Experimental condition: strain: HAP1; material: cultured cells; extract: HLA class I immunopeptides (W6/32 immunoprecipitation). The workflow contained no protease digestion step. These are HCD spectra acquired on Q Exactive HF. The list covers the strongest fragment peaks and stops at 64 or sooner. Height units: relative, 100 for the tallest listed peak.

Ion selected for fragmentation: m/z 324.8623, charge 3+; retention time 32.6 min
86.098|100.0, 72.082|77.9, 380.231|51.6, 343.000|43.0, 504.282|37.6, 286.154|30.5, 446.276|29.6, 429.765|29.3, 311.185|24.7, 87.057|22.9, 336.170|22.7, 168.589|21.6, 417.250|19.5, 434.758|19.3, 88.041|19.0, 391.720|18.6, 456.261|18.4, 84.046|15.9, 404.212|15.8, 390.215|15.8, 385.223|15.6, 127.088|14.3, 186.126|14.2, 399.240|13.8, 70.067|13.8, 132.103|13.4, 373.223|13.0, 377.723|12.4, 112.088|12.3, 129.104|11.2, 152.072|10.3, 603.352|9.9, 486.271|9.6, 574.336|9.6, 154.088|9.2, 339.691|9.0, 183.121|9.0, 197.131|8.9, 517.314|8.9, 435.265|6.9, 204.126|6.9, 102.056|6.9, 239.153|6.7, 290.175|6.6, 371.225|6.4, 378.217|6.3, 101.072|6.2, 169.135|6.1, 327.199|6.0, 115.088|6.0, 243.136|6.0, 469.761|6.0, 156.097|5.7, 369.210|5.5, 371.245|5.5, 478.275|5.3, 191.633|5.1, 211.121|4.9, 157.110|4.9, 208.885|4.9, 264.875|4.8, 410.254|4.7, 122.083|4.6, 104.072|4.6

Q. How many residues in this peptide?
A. Peptide length = 9 residues.

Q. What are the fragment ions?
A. 84.046 (immonium E-H2O) | 86.098 (immonium L/I) | 102.056 (immonium E) | 112.088 (immonium R-NH3) | 132.103 (y1) | 286.154 (b2) | 369.210 (b7-NH3++) | 371.245 (a3) | 377.723 (b7++) | 399.240 (b3) | 446.276 (y4) | 456.261 (b4) | 517.314 (y5) | 574.336 (y6)

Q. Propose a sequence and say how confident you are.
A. RELGAARSL
Confidence: 98%

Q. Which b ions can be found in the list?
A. b2, b3, b4 and b7.

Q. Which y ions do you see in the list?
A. y1, y4, y5 and y6.

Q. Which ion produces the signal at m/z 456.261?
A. The peak at m/z 456.261 is assigned to b4, which represents the first 4 residues (RELG), charge 1+.

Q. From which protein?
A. WD40 repeat-containing protein SMU1 (SMU1, Q2TAY7), residues 88 to 96.